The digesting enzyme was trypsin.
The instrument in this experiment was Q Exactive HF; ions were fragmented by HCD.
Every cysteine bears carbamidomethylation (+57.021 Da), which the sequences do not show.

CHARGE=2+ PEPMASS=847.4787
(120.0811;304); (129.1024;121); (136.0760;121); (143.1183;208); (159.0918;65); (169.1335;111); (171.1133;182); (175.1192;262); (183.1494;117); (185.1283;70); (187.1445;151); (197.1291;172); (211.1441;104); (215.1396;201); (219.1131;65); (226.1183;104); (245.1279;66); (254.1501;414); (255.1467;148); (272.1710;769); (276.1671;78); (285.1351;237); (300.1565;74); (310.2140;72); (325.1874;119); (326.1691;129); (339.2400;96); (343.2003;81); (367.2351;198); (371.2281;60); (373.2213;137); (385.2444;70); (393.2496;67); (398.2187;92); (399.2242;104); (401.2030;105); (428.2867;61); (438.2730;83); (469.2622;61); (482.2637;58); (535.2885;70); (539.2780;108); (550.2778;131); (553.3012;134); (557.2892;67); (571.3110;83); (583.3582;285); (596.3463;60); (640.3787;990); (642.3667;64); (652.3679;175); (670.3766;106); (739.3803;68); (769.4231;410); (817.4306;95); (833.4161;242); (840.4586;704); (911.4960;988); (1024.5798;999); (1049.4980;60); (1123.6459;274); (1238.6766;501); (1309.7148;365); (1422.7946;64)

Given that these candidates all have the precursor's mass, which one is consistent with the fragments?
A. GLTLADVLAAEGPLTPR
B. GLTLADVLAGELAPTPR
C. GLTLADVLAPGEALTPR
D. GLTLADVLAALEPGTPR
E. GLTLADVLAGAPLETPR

Candidate A: GLTLADVLAAEGPLTPR.

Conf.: 0.99
Explained peaks: a2 at 143.1183, b2 at 171.1133, y1 at 175.1192, int PL-CO at 183.1494, int LA at 185.1283, int LT-CO at 187.1445, int LT-H2O at 197.1291, int PL at 211.1441, int LT at 215.1396, b3-H2O at 254.1501, y2-NH3 at 255.1467, y2 at 272.1710, int LAD at 300.1565, b4-H2O at 367.2351, y3 at 373.2213, b4 at 385.2444, int LADV at 399.2242, int TLAD at 401.2030, b5-H2O at 438.2730, b6-H2O at 553.3012, b6 at 571.3110, y5 at 583.3582, y6 at 640.3787, b7-H2O at 652.3679, b7 at 670.3766, y7 at 769.4231, y8 at 840.4586, y9 at 911.4960, y10 at 1024.5798, y11 at 1123.6459, y12 at 1238.6766, y13 at 1309.7148, b15 at 1422.7946